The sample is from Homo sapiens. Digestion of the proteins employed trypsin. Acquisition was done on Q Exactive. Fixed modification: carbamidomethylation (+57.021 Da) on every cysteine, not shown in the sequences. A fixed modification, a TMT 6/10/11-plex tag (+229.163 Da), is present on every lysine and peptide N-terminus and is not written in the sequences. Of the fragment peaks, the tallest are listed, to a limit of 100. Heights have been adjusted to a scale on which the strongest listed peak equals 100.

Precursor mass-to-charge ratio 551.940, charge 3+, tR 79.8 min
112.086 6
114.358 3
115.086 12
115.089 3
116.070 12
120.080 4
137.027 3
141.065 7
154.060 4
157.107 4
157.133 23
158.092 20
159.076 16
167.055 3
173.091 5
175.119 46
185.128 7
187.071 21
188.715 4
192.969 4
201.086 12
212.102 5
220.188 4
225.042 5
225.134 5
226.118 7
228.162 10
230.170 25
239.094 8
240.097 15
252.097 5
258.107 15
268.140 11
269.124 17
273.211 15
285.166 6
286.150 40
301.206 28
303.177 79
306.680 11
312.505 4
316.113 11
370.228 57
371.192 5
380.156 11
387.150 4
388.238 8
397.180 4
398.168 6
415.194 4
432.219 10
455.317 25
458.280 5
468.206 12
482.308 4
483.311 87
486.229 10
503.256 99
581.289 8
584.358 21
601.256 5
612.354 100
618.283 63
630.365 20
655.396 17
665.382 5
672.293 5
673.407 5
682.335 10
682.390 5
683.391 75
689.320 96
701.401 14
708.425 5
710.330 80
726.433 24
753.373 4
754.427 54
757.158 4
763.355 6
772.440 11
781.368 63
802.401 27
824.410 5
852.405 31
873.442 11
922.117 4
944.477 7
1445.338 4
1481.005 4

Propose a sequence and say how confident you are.
AS[Phospho]LEAAIADAEQR, near certain

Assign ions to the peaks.
- b4-H3PO4, 612.354
- y4, 503.256
- y6, 689.320
- b3-H3PO4, 483.311
- b4, 710.330
- y2, 303.177
- b5-H3PO4, 683.391
- y5, 618.283
- b5, 781.368
- b2-H3PO4, 370.228
- b6-H3PO4, 754.427
- y1, 175.119
- y2-NH3, 286.150
- b6, 852.405
- b1, 301.206
- y7, 802.401
- whole tag, 230.170
- int. AI-CO, 157.133
- int. AD, 187.071
- y1-NH3, 158.092
- int. AD-CO, 159.076
- a1, 273.211
- int. EQ-H2O, 240.097
- int. EQ, 258.107
- int. EA, 201.086
- b2, 468.206
- y8, 873.442
- int. DAE, 316.113
- a4, 682.335
- y3, 432.219
- y4-NH3, 486.229
- b3, 581.289
- y9, 944.477
- int. AI, 185.128
- R-NH3 immonium, 112.086
- y2-H2O, 285.166
- b5-H2O, 763.355
- y5-NH3, 601.256
- y6-NH3, 672.293
- a6, 824.410
- int. EA-CO, 173.091
- int. AIAD, 371.192
- a5, 753.373
- int. ADAE, 387.150
- y3-NH3, 415.194
- y1-H2O, 157.107

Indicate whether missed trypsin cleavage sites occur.
Missed cleavages: none.